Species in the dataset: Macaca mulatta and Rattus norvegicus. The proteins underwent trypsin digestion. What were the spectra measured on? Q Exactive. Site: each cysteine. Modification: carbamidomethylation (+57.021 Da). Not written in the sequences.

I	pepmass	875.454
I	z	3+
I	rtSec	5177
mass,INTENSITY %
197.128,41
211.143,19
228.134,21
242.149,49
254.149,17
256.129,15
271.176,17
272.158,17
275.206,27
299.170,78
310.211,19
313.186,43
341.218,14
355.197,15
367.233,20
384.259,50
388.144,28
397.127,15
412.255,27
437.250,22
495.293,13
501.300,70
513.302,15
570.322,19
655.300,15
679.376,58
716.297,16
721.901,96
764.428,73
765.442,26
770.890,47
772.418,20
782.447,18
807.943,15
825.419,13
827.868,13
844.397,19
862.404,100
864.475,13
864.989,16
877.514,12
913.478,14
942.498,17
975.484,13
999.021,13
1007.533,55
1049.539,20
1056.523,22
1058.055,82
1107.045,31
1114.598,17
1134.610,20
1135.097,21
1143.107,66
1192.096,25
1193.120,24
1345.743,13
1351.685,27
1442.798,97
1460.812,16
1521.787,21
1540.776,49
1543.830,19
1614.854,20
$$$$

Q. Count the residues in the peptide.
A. The peptide is 25 residues long.

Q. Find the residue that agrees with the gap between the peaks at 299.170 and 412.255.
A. Subtraction gives 113.085, which matches the residue mass of leucine or isoleucine (L/I) (113.084).

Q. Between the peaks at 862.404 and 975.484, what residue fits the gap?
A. The interval measures 113.080 and matches leucine or isoleucine (L/I), residue mass 113.084.

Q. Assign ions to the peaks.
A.
275.206 y2
501.300 y4
862.404 y7
975.484 y8
1540.776 y13
770.890 y13^2
913.478 y16^2
1056.523 y19^2
1107.045 y20^2
1192.096 y22^2
242.149 b3
299.170 b4
412.255 b5
513.302 b6
570.322 b7
825.419 b17^2
764.428 y7-H3PO4
844.397 y7-H2O
877.514 y8-H3PO4
1345.743 y12-H3PO4
1442.798 y13-H3PO4
721.901 y13-H3PO4^2
1543.830 y14-H3PO4
772.418 y14-H3PO4^2
807.943 y15-H3PO4^2
864.475 y16-H3PO4^2
1007.533 y19-H3PO4^2
1058.055 y20-H3PO4^2
1114.598 y21-H3PO4^2
1143.107 y22-H3PO4^2
495.293 b6-H2O
271.176 a4
384.259 a5
211.143 int. LP
228.134 int. AVG
254.149 int. GLT-H2O
272.158 int. GLT
341.218 int. AVGL
355.197 int. PEK
388.144 int. TGND
437.250 int. PPNK
679.376 int. PPNKEL
716.297 int. PPS[Phospho]PEK

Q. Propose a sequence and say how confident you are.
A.
  AAVGLTGNDIATPPNKELPPS[Phospho]PEKK [confident, 99%]

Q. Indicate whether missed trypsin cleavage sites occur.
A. 2 in total, after K16 and K24.

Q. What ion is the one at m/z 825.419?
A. m/z 825.419: b17^2, the first 17 residues (AAVGLTGNDIATPPNKE), charge 2+.